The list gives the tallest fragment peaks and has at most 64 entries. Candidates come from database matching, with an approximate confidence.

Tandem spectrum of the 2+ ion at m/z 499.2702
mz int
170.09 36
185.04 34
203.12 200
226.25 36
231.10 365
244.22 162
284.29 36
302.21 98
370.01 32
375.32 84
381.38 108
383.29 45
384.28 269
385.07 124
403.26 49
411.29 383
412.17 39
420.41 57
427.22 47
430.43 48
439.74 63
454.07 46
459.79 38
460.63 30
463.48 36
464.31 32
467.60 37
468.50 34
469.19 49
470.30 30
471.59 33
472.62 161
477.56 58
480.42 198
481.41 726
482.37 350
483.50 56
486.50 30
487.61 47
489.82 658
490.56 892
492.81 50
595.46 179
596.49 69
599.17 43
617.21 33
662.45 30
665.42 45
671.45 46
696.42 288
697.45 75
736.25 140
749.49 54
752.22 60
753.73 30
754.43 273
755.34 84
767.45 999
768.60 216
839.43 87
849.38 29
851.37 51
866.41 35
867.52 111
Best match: TEATLTHPK 99%
PTMs: none
Chemical formula: C43H72N12O15
Calculated monoisotopic mass: 996.5240 Da
Precursor error: +1.8 ppm
Intensity explained: 55%
Bond coverage: 6 of 8
Neutral mass: 996.526 Da
Residues the ladder does not order: T1-E2, P8-K9
Fragment annotation:
- 203.12: a2
- 226.25: y2-H2O
- 231.10: b2
- 244.22: y2
- 302.21: b3
- 375.32: y7-H2O²⁺ or a4
- 381.38: y3
- 384.28: y7²⁺
- 403.26: b4
- 482.37: y4
- 483.50: y4 13C
- 490.56: parent-H2O²⁺
- 595.46: y5
- 596.49: y5 13C
- 696.42: y6
- 697.45: y6 13C
- 749.49: y7-H2O
- 754.43: b7
- 755.34: b7 13C
- 767.45: y7
- 768.60: y7 13C

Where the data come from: Organisms in this study: Bathymodiolus thermophilus and Bathymodiolus azoricus. Proteolytic enzyme: trypsin. Fragment masses are of low resolution, good to about 0.5 m/z.